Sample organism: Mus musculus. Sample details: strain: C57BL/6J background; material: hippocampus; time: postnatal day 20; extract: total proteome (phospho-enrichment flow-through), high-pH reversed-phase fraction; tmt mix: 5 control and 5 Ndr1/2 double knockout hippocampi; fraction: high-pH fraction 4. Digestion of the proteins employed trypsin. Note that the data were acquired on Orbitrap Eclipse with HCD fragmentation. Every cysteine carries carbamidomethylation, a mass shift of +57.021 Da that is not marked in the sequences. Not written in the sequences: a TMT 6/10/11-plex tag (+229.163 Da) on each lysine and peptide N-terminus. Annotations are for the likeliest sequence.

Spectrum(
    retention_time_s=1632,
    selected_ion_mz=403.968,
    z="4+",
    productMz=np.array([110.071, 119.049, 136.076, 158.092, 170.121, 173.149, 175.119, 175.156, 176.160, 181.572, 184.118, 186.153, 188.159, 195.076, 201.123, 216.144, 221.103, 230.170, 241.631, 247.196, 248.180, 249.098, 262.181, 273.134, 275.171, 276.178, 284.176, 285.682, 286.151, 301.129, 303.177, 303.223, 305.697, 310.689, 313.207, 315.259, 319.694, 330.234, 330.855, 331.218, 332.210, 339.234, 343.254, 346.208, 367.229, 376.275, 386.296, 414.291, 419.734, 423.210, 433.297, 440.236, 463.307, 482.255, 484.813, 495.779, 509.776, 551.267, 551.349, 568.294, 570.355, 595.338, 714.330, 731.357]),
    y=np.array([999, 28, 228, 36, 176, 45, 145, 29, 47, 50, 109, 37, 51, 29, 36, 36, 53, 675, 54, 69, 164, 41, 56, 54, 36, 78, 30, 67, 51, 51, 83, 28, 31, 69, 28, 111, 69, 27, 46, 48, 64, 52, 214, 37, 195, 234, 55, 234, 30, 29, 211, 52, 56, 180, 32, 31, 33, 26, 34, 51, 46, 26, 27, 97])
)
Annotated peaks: 110.07 = immonium H, 184.12 = b1++, 230.17 = whole tag, 241.63 = b2++, 285.68 = y3++, 339.23 = a1, 367.23 = b1, 376.28 = y1, 433.30 = y2, 482.26 = b2, 570.36 = y3, 595.34 = b3
Call: HDLETAM(ox)HGK (99%)
PTMs: oxidation on M7 | Molecular formula: C63[13C]8H115N17[15N]2O21S | Matched intensity: 46% | Cleavages seen: 6 of 9 | Neutral mass: 1611.843 Da